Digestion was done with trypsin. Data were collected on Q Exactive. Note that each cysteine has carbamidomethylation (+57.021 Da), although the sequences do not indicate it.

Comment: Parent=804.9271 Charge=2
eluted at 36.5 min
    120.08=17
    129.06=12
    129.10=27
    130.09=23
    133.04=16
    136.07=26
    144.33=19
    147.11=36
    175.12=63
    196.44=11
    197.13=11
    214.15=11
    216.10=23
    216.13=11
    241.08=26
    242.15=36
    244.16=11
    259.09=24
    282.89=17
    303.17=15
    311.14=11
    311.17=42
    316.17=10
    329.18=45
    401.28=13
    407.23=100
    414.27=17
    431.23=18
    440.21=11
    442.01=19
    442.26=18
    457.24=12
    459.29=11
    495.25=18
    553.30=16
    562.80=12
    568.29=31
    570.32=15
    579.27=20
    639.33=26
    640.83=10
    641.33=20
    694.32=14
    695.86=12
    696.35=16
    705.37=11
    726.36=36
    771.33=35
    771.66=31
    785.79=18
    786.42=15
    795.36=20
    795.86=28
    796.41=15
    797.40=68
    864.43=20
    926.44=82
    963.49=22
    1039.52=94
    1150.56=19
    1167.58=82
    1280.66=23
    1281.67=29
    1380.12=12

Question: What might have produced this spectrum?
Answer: LSQLQLEASAHQQR
Match confidence: 0.99

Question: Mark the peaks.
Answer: y1 at 175.12, int. QL-CO at 214.15, int. SQ at 216.10, int. QL at 242.15, y2 at 303.17, b3-H2O at 311.17, b3 at 329.18, a4 at 414.27, y3 at 431.23, b4 at 442.26, int. SQLQ at 457.24, b5-NH3 at 553.30, y4 at 568.29, b5 at 570.32, y5 at 639.33, y11++ at 640.83, y12-H2O++ at 695.86, y12-NH3++ at 696.35, y6 at 726.36, precursor-NH3++ at 796.41, y7 at 797.40, y8 at 926.44, y9 at 1039.52, y10-NH3 at 1150.56, y10 at 1167.58, y11 at 1280.66, y11 isotope at 1281.67

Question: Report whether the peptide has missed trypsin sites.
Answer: There are none.

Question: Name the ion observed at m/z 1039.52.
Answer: That peak, m/z 1039.52, is y9: the last 9 residues (LEASAHQQR), charge 1+.

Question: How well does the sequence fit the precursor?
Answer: Error +1.0 ppm vs. calculated m/z 804.9263.

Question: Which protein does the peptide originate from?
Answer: peptidylprolyl isomerase (FKBP15, A0A671YV90), residues 745 to 758.